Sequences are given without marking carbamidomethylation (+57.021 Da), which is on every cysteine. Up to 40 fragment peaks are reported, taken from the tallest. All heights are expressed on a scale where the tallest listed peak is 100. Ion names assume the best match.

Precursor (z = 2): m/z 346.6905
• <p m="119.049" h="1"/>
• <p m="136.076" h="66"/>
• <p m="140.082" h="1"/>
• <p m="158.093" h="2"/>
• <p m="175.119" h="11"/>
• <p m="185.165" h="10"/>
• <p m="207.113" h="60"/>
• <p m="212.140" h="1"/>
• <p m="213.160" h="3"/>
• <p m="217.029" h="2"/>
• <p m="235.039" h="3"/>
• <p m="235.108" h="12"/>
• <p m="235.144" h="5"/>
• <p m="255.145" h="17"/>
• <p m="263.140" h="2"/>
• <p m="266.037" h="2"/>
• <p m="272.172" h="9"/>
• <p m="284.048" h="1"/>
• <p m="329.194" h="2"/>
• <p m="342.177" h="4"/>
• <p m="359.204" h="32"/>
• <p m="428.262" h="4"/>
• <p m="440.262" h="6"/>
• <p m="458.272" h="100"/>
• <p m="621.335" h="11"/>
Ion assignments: 175.119 = y1 | 272.172 = y2 | 359.204 = y3 | 458.272 = y4 | 621.335 = y5 | 235.108 = b2 | 158.093 = y1-NH3 | 255.145 = y2-NH3 | 342.177 = y3-NH3 | 440.262 = y4-H2O | 207.113 = a2 | 235.144 = internal YV-CO | 263.140 = internal YV | 136.076 = immonium Y
Peptide call: AYVSPR
Conf.: secure, 99%
Chemical formula: C31H49N9O9
Calculated mass: 691.3653 Da
Mass error: +1.6 ppm
Matched intensity: 92%
Taxon: Homo sapiens

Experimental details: Biological source: Homo sapiens. The digestion used trypsin. Frag. method: HCD.